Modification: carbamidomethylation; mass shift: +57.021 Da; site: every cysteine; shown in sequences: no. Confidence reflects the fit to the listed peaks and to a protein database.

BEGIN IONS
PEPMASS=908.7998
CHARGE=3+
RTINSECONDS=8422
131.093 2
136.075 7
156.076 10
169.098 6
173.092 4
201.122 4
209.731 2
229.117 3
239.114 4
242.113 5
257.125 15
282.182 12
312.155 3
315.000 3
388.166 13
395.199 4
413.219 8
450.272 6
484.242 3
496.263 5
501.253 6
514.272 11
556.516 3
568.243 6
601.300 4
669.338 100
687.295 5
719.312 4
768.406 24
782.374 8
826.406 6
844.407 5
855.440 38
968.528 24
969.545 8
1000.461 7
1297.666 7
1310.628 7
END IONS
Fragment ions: imm(Y) 136.075; y1 156.076; internal-PA 169.098; b2 173.092; internal-SL 201.122; internal-VE 229.117; y2-H2O 239.114; b3-H2O 242.113; y2 257.125; internal-PAL 282.182; y3 388.166; internal-PALM 413.219; y4 501.253; internal-PALMT 514.272; b5-H2O 568.243; y6 669.338; b6 687.295; y7 768.406; b7-H2O 782.374; y8 855.440; y9 968.528; b9 1000.461; y12 1297.666; b13-H2O 1310.628
Possible identities:
  ATSYYTLAESLGAVESLISVPALMTH (high)
Mods: none | Elemental formula: C122H194N28O40S | Calculated mass: 2723.3728 Da | Precursor error: +1.8 ppm | Explained intensity: 85% | Bond coverage: 12 of 25 | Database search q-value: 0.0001 | Peptide ends: one end was not made by the enzyme | Order not fixed by the main ion series: A1-T2, S3-T6, L7-E9, S10-V14, E15-L17, P21-A22

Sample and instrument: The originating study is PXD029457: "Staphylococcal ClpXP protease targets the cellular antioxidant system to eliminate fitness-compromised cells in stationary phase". Sample origin: Staphylococcus aureus. The peptides come from proteins digested with trypsin. Spectra from Orbitrap Fusion Lumos.